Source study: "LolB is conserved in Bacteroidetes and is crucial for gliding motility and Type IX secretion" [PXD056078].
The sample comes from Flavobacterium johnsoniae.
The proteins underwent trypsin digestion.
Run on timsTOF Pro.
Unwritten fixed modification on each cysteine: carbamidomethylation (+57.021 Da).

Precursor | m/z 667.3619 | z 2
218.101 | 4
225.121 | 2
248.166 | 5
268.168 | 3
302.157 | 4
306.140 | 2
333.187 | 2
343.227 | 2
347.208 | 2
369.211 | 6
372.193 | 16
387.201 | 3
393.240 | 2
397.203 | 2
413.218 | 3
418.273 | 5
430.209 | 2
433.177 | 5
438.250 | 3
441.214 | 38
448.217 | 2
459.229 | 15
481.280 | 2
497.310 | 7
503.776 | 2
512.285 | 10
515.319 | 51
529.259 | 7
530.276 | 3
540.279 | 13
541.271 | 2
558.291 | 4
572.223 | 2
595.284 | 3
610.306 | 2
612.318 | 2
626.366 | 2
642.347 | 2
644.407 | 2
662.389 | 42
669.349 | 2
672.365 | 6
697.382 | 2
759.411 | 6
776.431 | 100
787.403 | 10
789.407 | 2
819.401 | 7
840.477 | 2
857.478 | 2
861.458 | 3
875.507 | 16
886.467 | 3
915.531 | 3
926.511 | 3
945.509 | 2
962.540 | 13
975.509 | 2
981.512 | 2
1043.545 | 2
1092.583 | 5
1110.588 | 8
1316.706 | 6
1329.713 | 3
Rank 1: (pyro)-QLFSVNFPGLTK, probability 99%
Chemical formula: C64H96N14O17
Precursor error: +1.1 ppm
Bond coverage: 7 of 11
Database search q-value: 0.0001
Protein match: Dipeptidyl aminopeptidase/acylaminoacyl peptidase (SAMN05444388_111135, A0A1M5THK4)
Precursor neutral mass: 1332.709 Da
Stretches of unproven order: Q1-L2, G9-K12
Peak annotations: b(2) = 225.121, internal-PGL = 268.168, internal-PGLT = 369.211, b(3) = 372.193, y(4) = 418.273, y(8)²⁺ = 438.250, b(4)-H2O = 441.214, internal-FSVN = 448.217, b(4) = 459.229, y(5)-H2O = 497.310, y(5) = 515.319, b(5)-H2O = 540.279, b(5)-NH3 = 541.271, b(5) = 558.291, y(6) = 662.389, y(7)-NH3 = 759.411, y(7) = 776.431, b(7) = 819.401, y(8)-H2O = 857.478, y(8) = 875.507, y(9)-NH3 = 945.509, y(9) = 962.540, y(10)-NH3 = 1092.583